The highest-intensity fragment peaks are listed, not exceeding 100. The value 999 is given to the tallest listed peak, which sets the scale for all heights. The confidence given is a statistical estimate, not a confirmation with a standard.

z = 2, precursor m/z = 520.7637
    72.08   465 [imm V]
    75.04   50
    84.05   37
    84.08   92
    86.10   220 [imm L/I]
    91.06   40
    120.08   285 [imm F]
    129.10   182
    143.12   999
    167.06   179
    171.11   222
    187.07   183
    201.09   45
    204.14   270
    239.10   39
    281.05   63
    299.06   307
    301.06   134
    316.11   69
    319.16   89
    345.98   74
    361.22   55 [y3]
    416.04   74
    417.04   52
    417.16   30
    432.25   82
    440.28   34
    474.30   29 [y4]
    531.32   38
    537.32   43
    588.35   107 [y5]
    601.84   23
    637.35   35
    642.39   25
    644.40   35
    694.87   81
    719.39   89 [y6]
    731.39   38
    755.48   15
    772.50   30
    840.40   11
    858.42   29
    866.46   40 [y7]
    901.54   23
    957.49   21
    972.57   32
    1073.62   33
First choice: SSFMNIVSR, probability 0.99
Modified residues: none
Chemical formula: C44H73N13O14S
Calculated monoisotopic mass: 1039.5121 Da
Precursor mass error: +0.8 ppm
Share of listed intensity explained: 25%
Bond coverage: 5 of 8
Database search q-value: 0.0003
From protein: Nucleolar GTP-binding protein 1 (PF3D7_0612900, C6KSX2)
Protein's organism: Plasmodium falciparum
Neutral mass: 1039.513 Da

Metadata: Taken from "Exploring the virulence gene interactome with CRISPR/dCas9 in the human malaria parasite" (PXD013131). organism=Plasmodium falciparum 3D7. The study identifies proteins associated with var virulence gene regulatory elements in Plasmodium falciparum by targeting a tagged, catalytically inactive Cas9 to var promoters or introns, cross-linking, and immunoprecipitating chromatin for label-free proteomics. A non-targeted dCas9 strain served as background control, with replicate immunoprecipitations per strain. The sample: strain: 3D7. Proteolysis was carried out with trypsin. Tandem mass spectra were obtained on Q Exactive HF-X by means of HCD fragmentation.